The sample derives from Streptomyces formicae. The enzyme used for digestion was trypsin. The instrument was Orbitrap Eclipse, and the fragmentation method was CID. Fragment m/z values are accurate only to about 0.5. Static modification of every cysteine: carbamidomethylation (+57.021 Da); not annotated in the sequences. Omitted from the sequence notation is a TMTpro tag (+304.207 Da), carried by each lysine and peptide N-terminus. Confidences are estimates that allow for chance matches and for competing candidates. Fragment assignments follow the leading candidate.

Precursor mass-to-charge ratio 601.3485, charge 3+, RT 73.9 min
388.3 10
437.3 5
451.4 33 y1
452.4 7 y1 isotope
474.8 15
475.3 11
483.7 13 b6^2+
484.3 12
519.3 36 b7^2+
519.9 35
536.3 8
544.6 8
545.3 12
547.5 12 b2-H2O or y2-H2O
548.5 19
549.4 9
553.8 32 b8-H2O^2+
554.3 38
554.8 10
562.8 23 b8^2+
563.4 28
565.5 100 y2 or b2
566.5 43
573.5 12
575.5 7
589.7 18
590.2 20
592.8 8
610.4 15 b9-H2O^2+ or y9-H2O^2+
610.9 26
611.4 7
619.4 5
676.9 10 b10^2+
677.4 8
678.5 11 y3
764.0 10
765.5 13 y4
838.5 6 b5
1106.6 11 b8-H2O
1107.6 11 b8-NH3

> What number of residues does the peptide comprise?
Peptide length = 11 residues.

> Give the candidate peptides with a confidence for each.
LFDGTQASLNK
Confidence: 0.99
Competing matches: n/a

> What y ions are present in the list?
y1, y3 and y4.

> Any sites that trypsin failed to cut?
Count: 0.

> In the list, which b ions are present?
b5, b6, b7, b8 and b10.